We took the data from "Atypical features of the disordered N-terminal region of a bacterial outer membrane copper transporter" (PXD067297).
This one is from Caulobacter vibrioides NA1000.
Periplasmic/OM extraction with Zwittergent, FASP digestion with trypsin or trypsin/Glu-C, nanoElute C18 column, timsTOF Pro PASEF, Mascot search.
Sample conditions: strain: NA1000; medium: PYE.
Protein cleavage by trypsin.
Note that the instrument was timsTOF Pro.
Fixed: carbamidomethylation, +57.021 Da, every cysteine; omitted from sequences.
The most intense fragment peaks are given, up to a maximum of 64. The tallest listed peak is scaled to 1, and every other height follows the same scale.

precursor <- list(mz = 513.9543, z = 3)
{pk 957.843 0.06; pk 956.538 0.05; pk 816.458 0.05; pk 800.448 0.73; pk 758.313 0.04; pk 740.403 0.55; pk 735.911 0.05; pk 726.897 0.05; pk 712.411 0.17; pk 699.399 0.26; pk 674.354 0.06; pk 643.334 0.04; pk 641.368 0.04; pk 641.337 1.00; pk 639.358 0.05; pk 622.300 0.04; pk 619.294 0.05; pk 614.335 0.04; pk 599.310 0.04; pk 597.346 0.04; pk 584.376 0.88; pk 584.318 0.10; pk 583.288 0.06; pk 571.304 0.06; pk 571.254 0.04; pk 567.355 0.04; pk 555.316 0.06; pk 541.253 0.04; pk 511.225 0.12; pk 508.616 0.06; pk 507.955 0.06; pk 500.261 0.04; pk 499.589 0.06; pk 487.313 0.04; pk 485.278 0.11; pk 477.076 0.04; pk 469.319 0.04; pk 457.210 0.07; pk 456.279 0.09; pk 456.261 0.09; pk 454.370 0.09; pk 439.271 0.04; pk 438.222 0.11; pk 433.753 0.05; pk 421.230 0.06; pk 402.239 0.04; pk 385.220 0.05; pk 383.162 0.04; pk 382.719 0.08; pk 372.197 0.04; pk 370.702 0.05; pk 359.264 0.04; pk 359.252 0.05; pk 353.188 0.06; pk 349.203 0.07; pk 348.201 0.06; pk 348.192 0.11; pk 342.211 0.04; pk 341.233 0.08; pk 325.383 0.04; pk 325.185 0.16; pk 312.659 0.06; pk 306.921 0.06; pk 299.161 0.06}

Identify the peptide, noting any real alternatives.
ALRDQGVTDPQVLK - 99%

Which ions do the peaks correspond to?
b6-NH3++ 312.659 | PQV internal 325.185 | b3 341.233 | y3 359.264 | b7++ 370.702 | LRD internal 385.220 | b8++ 421.230 | b4 456.261 | precursor-H2O+++ 507.955 | y5-NH3 567.355 | b5 584.318 | y5 584.376 | b6 641.337 | y6 699.399 | a7 712.411 | b7 740.403 | y7 800.448 | y9 956.538

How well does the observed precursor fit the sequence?
Taking 513.9545 as the calculated m/z, the error equals -0.4 ppm.

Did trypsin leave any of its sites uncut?
Uncut after R3; total 1.

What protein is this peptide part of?
Protein-L-isoaspartate O-methyltransferase (pcm, B8GX51), residues 22 to 35.

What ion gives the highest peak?
The peak at m/z 641.337 belongs to b6, i.e. the first 6 residues (ALRDQG), charge 1+.